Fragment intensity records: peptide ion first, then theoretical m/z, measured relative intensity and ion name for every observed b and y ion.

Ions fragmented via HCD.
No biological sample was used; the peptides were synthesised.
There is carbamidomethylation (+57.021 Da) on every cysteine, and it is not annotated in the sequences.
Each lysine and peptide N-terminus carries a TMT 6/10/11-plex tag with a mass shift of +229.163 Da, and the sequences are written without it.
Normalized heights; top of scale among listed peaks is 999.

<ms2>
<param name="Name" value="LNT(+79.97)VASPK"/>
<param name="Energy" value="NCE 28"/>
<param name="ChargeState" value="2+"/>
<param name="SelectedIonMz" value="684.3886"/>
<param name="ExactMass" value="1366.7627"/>
<masses>473.328 631.398 730.466 560.361 343.254 457.297 376.276 808.417 895.449 638.311 1025.523</masses>
<heights>999 809 779 480 340 310 300 200 100 80 70</heights>
<ion>"y2" "y4" "y5" "y3" "b1" "b2" "y1" "b5" "b6" "b3" "y7"</ion>
</ms2>

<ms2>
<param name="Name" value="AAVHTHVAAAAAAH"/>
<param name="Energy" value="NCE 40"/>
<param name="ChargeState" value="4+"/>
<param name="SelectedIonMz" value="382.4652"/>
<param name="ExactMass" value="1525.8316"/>
<masses>156.077 471.313 372.244 227.114 608.372 423.743 301.207 709.419 304.690 355.213 298.151 369.188 473.277 440.225 508.796 282.831 511.262 544.314</masses>
<heights>999 490 400 250 240 180 160 140 120 110 100 90 50 40 40 30 20 20</heights>
<ion>"y1" "b3" "b2" "y2" "b4" "b6^2" "b1" "b5" "b4^2" "b5^2" "y3" "y4" "b7^2" "y5" "b8^2" "b6^3" "y6" "b9^2"</ion>
</ms2>

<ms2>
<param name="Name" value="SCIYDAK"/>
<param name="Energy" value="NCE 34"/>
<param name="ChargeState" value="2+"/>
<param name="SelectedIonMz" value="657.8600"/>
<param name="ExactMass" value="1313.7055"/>
<masses>447.313 868.407 725.403 562.340 376.276 477.233 590.317 317.202 998.518 753.380 838.487 939.444</masses>
<heights>999 929 360 270 240 240 210 160 140 70 60 40</heights>
<ion>"y2" "b5" "y4" "y3" "y1" "b2" "b3" "b1" "y6" "b4" "y5" "b6"</ion>
</ms2>

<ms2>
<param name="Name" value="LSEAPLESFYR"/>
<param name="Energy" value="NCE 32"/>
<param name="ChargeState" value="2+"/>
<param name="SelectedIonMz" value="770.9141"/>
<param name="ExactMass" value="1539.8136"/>
<masses>1198.574 630.366 343.254 572.283 982.499 559.329 911.462 969.545 175.119 1056.578 840.503 430.286 1111.542 1366.709 1203.646 338.182 727.419 701.325 814.409</masses>
<heights>999 969 689 679 649 639 639 579 519 320 290 260 250 250 210 60 60 50 30</heights>
<ion>"y10" "b4" "b1" "y4" "y8" "b3" "y7" "b7" "y1" "b8" "b6" "b2" "y9" "b10" "b9" "y2" "b5" "y5" "y6"</ion>
</ms2>